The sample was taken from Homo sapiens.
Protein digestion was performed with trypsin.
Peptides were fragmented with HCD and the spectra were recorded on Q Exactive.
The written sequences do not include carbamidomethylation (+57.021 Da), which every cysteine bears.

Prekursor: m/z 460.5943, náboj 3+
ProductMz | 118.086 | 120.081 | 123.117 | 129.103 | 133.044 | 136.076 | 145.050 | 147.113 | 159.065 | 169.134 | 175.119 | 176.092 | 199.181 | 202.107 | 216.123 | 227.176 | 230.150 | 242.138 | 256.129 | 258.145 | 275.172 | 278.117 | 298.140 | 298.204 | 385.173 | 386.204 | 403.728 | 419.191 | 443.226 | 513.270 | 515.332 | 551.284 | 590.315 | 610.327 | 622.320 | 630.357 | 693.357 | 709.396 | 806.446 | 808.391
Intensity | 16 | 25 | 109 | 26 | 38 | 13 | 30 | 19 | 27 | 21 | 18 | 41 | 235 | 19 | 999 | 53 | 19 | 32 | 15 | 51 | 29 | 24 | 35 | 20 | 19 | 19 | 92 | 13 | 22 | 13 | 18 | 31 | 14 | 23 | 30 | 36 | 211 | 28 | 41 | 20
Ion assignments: none made
Peptide call: unassigned